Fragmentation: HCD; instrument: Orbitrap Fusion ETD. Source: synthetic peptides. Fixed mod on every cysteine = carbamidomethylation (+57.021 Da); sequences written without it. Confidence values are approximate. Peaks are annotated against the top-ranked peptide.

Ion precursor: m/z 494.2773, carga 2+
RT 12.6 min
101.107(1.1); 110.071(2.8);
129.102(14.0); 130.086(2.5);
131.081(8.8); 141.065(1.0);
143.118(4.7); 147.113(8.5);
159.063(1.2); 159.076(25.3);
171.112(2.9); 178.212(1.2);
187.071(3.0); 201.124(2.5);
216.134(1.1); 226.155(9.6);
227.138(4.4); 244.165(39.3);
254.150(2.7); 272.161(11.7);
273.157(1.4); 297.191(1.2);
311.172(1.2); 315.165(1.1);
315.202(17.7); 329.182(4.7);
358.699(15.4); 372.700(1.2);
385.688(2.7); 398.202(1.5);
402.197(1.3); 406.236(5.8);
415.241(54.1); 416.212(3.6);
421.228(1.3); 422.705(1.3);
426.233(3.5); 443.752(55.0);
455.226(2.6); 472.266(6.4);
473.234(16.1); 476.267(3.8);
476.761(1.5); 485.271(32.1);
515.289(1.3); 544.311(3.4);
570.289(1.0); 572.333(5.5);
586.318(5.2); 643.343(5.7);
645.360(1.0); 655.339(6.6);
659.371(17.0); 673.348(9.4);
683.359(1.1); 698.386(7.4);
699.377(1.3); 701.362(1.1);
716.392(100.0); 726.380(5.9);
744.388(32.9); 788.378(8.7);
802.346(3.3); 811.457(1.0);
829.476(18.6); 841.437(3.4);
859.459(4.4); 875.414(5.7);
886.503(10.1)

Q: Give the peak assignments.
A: 101.11 [imm. K], 129.10 [y1-H2O], 130.09 [y1-NH3], 131.08 [a2], 141.07 [b2-H2O], 143.12 [int GL-CO], 147.11 [y1], 159.08 [b2], 171.11 [int GL], 216.13 [int SK], 226.16 [y2-H2O], 227.14 [y2-NH3], 244.17 [y2], 254.15 [b3-H2O], 272.16 [b3], 273.16 [int GSK], 297.19 [y3-H2O], 311.17 [b4-H2O], 315.17 [int GLGS], 315.20 [y3], 329.18 [b4], 358.70 [y7^2], 372.70 [b8^2], 398.20 [b5-H2O], 402.20 [int GSKE], 406.24 [y8-H2O^2], 415.24 [y8^2], 416.21 [b5], 421.23 [b9^2], 426.23 [y4-H2O], 443.75 [y9^2], 485.27 [parent-H2O^2], 544.31 [b6], 572.33 [y5], 645.36 [a7], 655.34 [b7-H2O], 659.37 [y6], 673.35 [b7], 698.39 [y7-H2O], 716.39 [y7], 726.38 [b8-H2O], 744.39 [b8], 811.46 [y8-H2O], 829.48 [y8], 841.44 [b9], 886.50 [y9]

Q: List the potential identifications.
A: TGLGSKEAPK (99%)

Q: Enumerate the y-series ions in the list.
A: y1, y2, y3, y5, y6, y7, y8 and y9.

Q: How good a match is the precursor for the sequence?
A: The error is +0.4 ppm relative to the theoretical m/z of 494.2771.

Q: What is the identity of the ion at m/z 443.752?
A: m/z 443.752 is labelled y9^2, which refers to the last 9 residues (GLGSKEAPK), charge 2+.